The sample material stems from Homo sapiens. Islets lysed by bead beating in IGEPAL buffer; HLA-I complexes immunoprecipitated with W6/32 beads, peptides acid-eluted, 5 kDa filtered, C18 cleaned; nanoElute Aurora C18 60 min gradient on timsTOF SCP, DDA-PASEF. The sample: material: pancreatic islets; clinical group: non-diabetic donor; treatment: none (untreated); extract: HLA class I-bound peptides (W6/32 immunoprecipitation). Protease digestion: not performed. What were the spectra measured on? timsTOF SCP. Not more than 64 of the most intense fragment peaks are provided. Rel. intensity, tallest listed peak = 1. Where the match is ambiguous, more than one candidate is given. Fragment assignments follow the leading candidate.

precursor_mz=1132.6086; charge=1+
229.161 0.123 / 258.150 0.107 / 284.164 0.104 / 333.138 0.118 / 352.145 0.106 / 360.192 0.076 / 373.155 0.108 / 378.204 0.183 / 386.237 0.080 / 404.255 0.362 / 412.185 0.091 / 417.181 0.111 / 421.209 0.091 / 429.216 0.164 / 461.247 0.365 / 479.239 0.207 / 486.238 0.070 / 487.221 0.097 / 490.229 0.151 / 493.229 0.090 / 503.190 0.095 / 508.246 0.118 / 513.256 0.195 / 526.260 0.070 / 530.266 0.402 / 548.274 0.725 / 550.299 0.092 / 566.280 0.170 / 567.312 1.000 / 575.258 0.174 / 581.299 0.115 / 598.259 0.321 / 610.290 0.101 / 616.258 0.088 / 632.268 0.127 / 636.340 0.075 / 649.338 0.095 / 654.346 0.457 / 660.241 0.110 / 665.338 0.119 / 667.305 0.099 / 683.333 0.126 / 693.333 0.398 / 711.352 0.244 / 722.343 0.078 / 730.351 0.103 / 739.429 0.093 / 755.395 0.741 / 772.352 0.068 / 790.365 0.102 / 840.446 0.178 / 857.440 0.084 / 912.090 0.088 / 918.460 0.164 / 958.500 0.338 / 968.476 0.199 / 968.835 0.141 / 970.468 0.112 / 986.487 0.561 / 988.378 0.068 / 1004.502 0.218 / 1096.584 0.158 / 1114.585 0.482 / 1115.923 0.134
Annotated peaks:
- 404.255: y3 +KEK
- 567.312: y4 +Y
- 654.346: y5 +S
- 755.395: y6 +T
- 918.460: y7 +Y
- 378.204: b3 +TIY
- 566.280: b5 +TS
- 857.440: b7 +YK
- 986.487: b8 +E
- 258.150: y2-H2O
- 386.237: y3-H2O
- 550.299: y4-NH3
- 636.340: y5-H2O
- 461.247: b4-H2O
- 548.274: b5-H2O
- 968.476: b8-H2O
- 958.500: a8
- 1114.585: p-H2O
- 352.145: YTS internal
- 421.209: YKE internal
- 508.246: SYKE internal
ID: TIYTSYKEK, 0.99
Monoisotopic mass: 1131.5812 Da | Precursor error: +17.8 ppm | Explained intensity: 52% | Bonds covered: 7 of 8 | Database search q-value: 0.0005 | Protein: Signal peptidase complex subunit 2 (SPCS2, Q15005) | Position in protein: 129-137 | Order taken from the database: T1-I2